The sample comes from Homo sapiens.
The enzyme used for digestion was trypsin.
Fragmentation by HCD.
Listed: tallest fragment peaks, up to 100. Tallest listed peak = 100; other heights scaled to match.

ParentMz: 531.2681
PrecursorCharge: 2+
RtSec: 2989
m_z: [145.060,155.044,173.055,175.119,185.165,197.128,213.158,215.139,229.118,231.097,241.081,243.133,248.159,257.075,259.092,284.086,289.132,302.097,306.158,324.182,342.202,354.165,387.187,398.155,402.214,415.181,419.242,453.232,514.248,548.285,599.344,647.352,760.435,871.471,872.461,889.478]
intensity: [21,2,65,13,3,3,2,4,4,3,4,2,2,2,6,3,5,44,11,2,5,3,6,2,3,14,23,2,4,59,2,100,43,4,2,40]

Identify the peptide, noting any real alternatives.
(carb)-EEIVELMR
Match confidence: 99%

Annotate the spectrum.
145.060 a_1; 173.055 b_1; 175.119 y_1; 185.165 int. IV-CO; 213.158 int. IV; 215.139 int. EI-CO; 229.118 int. VE; 243.133 int. EI; 284.086 b_2-H2O; 289.132 y_2-NH3; 302.097 b_2; 306.158 y_2; 324.182 y_5(2+); 342.202 int. EIV; 387.187 a_3; 402.214 y_3-NH3; 415.181 b_3; 419.242 y_3; 514.248 b_4; 548.285 y_4; 647.352 y_5; 760.435 y_6; 871.471 y_7-H2O; 889.478 y_7

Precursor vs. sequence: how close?
The error is -0.6 ppm relative to the theoretical m/z of 531.2684.

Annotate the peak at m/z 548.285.
Ion: y_4. m/z: 548.285. Corresponds to the last 4 residues (ELMR), charge 1+.